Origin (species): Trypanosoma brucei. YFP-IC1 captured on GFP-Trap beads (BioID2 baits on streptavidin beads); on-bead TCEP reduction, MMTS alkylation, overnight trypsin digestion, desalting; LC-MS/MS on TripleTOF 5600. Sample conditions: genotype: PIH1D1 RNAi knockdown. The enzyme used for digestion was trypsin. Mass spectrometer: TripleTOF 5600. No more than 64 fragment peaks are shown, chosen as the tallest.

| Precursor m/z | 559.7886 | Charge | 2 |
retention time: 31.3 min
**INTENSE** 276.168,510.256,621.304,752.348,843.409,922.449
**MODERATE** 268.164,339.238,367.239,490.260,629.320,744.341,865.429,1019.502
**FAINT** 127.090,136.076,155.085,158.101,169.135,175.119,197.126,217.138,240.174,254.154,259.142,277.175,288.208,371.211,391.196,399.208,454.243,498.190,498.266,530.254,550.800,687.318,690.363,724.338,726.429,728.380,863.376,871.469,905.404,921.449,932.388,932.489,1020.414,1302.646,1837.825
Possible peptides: {"VPGIMMVDTR": 0.99}
Mods: none
Error: +0.2 ppm
Backbone bonds with an ion: 9 of 9
Protein match: Carbamoyl phosphate synthase arginine-specific large chain (Tb05.6E7.720, Q57U86)
Location: 120-129
Taxon: Trypanosoma brucei
Fragment ions:
  510.256 y9²⁺
  276.168 y2
  752.348 y6
  922.449 y8
  843.409 b8
  621.304 y5
  1019.502 y9
  268.164 internal PGI
  490.260 y4
  865.429 y7
  367.239 b4
  339.238 a4
  629.320 b6
  399.208 internal PGIM
  254.154 b3
  530.254 internal PGIMM
  391.196 y3
  155.085 internal PG
  277.175 y2 M+1
  175.119 y1
  498.266 b5
  728.380 b7
  259.142 y2-NH3
  197.126 b2
  905.404 y8-NH3
  127.090 internal PG-CO
  169.135 a2